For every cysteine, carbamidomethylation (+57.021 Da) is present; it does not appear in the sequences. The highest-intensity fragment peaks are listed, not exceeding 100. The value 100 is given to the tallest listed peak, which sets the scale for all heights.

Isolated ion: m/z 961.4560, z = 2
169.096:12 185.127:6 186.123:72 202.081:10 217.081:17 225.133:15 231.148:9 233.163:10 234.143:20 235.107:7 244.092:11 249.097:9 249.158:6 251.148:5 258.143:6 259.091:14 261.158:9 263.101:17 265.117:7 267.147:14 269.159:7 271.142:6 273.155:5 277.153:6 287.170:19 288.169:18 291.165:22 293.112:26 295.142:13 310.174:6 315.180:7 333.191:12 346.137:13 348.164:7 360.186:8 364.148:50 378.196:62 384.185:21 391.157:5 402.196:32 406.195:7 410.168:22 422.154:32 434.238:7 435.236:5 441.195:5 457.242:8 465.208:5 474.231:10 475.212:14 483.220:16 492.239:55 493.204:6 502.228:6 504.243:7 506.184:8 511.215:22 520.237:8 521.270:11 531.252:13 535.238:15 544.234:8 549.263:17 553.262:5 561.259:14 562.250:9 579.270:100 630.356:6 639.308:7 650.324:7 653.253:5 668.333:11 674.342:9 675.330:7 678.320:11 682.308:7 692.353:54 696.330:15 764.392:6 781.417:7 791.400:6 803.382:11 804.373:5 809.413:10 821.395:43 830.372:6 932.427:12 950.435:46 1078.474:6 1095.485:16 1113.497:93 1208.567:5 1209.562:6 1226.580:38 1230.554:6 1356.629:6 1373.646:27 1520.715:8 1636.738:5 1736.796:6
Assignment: GKTDFFIYEELSNSGSK [confident]
Calculated mass: 1920.9105 Da
Matched intensity: 82%
Bonds covered: 14 of 16
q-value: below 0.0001
Protein match: Uncharacterized protein (Fjoh_1028, A5FL55)
Species: Flavobacterium johnsoniae
Observed mass: 1920.897 Da
Matched peaks: 169.096 -> b(2)-NH3, 186.123 -> b(2), 202.081 -> internal SN, 217.081 -> internal TD, 233.163 -> internal FI-CO, 234.143 -> y(2), 235.107 -> internal DF-CO, 249.158 -> internal IY-CO, 259.091 -> internal EE, 261.158 -> internal FI, 263.101 -> internal DF, 265.117 -> internal YE-CO, 267.147 -> internal FF-CO, 269.159 -> b(3)-H2O, 273.155 -> y(3)-H2O, 277.153 -> internal IY, 287.170 -> b(3), 291.165 -> y(3), 293.112 -> internal YE, 295.142 -> internal FF, 346.137 -> internal TDF-H2O, 360.186 -> y(4)-H2O, 364.148 -> internal TDF, 378.196 -> y(4), 384.185 -> b(4)-H2O, 402.196 -> b(4), 406.195 -> internal IYE, 410.168 -> internal DFF, 422.154 -> internal YEE, 474.231 -> y(5)-H2O, 475.212 -> y(5)-NH3, 492.239 -> y(5), 511.215 -> internal TDFF, 521.270 -> a(5), 531.252 -> b(5)-H2O, 535.238 -> internal IYEE, 549.263 -> b(5), 553.262 -> internal FIYE, 561.259 -> y(6)-H2O, 579.270 -> y(6), 668.333 -> a(6), 674.342 -> y(7)-H2O, 675.330 -> y(7)-NH3, 678.320 -> b(6)-H2O, 692.353 -> y(7), 696.330 -> b(6), 781.417 -> a(7), 791.400 -> b(7)-H2O, 803.382 -> y(8)-H2O, 804.373 -> y(8)-NH3, 809.413 -> b(7), 821.395 -> y(8), 932.427 -> y(9)-H2O, 950.435 -> y(9), 1095.485 -> y(10)-H2O, 1113.497 -> y(10), 1208.567 -> y(11)-H2O, 1209.562 -> y(11)-NH3, 1226.580 -> y(11), 1230.554 -> b(10), 1356.629 -> y(12)-NH3, 1373.646 -> y(12), 1520.715 -> y(13), 1736.796 -> y(15)

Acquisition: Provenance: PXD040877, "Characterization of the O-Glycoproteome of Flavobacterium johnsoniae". The sample originates from Flavobacterium johnsoniae UW101. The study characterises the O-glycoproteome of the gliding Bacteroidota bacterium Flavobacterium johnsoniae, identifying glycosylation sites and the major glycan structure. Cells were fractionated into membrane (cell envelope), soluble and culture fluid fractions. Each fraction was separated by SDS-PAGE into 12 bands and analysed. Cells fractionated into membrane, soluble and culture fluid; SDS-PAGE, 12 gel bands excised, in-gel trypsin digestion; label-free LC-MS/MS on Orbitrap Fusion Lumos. The sample: strain: UW101; material: soluble fraction; extract: SDS-PAGE gel bands, trypsin digest. The peptides result from digestion with trypsin. Mass spectrometer: Orbitrap Fusion Lumos.